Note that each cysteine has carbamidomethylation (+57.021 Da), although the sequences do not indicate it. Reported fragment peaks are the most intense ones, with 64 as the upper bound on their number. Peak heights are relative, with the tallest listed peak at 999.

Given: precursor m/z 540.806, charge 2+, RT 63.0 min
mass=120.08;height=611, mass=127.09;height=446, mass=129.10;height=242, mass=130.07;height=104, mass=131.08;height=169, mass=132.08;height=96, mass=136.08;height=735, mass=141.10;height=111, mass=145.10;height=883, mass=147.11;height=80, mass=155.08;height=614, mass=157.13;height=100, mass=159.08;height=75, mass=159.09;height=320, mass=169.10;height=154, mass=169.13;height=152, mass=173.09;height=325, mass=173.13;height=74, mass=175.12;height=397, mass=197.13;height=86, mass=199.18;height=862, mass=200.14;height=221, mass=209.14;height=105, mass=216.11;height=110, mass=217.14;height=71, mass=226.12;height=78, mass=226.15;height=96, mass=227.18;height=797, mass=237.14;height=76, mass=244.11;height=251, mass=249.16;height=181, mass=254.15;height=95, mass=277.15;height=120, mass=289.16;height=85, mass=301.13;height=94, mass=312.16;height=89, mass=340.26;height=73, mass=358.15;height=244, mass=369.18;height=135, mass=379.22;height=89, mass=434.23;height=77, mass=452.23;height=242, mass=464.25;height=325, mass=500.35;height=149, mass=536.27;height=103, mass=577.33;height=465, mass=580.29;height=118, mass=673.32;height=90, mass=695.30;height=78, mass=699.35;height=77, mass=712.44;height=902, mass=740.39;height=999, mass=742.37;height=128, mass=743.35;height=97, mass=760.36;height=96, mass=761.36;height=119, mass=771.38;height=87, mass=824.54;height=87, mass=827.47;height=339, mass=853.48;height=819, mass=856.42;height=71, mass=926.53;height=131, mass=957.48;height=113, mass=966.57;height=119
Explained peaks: y1 +R (175.12), y4 +VLL (500.35), y6 +PD (712.44), y7 +D (827.47), y8 +V (926.53), b2 +GP (155.08), b3 +V (254.15), b4 +D (369.18), a2 (127.09), a3 (226.15), int. PVD (312.16)
Call: GPVDPDVLLR
ID confidence: near certain
Also possible: -
Modified residues: none
Monoisotopic mass: 1079.5975 Da
Precursor neutral mass: 1079.597 Da
Stretches of unproven order: G1-P2, P5-D6, V7-L9
Probable co-eluting peptide: LLIYITSTR (2+), giving b2 (227.18), b3 (340.26), y4 (464.25), y5 (577.33), y6 (740.39), y7 (853.48), y8 (966.57)

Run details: organism=Dicentrarchus labrax. Serum proteins run briefly into SDS-PAGE, excised as a single band, trypsin digested; peptides separated by reverse-phase nanoLC (Vanquish Neo) and analysed label-free on an Orbitrap Exploris 480. Sample details: material: blood serum. The protease used was trypsin. The peptides were measured on Orbitrap Exploris 480.